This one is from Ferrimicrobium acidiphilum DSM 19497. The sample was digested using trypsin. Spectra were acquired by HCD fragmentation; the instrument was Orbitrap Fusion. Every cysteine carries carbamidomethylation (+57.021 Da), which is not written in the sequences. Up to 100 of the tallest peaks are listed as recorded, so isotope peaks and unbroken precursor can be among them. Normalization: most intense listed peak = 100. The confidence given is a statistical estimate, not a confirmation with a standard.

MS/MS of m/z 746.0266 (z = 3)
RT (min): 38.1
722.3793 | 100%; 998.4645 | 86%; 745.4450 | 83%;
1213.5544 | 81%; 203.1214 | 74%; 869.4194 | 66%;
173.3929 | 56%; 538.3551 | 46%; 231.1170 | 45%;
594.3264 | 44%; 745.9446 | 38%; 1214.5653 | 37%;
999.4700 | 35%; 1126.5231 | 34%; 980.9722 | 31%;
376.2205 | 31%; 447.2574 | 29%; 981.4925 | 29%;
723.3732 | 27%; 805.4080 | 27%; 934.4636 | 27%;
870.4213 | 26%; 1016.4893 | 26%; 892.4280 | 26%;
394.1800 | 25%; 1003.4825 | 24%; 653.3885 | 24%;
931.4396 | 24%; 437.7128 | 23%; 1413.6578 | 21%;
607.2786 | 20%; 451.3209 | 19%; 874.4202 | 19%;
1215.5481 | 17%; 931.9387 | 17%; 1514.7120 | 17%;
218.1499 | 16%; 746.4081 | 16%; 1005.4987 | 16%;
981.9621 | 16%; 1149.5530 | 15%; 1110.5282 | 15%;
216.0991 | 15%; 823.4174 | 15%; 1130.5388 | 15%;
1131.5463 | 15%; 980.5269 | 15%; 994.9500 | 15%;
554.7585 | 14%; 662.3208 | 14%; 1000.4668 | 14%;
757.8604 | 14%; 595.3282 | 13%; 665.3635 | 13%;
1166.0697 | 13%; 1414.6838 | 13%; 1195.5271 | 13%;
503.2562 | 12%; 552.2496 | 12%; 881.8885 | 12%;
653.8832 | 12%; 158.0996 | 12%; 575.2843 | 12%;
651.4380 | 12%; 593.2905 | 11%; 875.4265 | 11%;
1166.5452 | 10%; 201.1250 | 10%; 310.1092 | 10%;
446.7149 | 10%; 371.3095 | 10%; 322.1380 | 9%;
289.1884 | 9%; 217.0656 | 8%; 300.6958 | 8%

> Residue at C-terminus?
Lysine, symbol K.

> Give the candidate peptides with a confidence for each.
MVYASGLTSLSQEM[Oxidation]GAFASAAK [0.99]

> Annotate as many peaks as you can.
201.1250: y2-NH3, 203.1214: a2, 216.0991: SQ internal, 218.1499: y2, 231.1170: b2, 289.1884: y3, 322.1380: YAS internal, 376.2205: y4, 394.1800: b3, 447.2574: y5, 552.2496: b5, 554.7585: y11-H2O^2+, 575.2843: y12-CH4SO^2+, 594.3264: y6, 595.3282: y6 iso1, 607.2786: y12^2+, 665.3635: y7, 722.3793: y8, 757.8604: y15^2+, 869.4194: y9, 870.4213: y9 iso1, 892.4280: b9-H2O, 934.4636: y10-CH4SO, 998.4645: y10, 999.4700: y10 iso1, 1000.4668: y10 iso2, 1003.4825: y20^2+, 1126.5231: y11, 1149.5530: y12-CH4SO, 1213.5544: y12, 1214.5653: y12 iso1

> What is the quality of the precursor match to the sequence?
Theoretical m/z 746.0257; mass error +1.3 ppm.